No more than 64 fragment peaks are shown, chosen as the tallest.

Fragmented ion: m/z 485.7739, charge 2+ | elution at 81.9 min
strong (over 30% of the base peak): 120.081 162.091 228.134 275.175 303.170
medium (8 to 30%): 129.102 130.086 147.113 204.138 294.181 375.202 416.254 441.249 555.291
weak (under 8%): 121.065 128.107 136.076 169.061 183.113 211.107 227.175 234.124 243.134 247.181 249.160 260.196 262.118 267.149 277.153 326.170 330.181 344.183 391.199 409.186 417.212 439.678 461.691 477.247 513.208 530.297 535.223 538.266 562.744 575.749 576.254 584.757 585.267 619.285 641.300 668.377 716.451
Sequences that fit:
  (+26.02)-IYINFFK (prob. 0.90)
Share of listed intensity explained: 67% | Cleavages seen: 5 of 6 | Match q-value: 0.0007 | Organism: Treponema denticola | Observed mass: 969.533 Da
Marked peaks: {"120.08": "Imm-F", "129.10": "y1-H2O", "130.09": "y1-NH3", "136.08": "Imm-Y", "147.11": "y1", "228.13": "int(IN)", "234.12": "int(NF-CO)", "262.12": "int(NF)", "275.18": "a2", "277.15": "y2-NH3", "294.18": "y2", "303.17": "b2", "375.20": "int(INF)", "391.20": "int(YIN)", "409.19": "int(NFF)", "416.25": "b3", "441.25": "y3", "530.30": "b4", "538.27": "y4-NH3", "555.29": "y4", "668.38": "y5"}

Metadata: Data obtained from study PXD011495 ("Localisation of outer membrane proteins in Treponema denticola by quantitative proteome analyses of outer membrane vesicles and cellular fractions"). The biological material was derived from Treponema denticola ATCC 35405. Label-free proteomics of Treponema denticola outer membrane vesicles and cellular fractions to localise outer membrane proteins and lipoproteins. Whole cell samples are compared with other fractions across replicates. Protease for the digest: trypsin. Run on Q Exactive.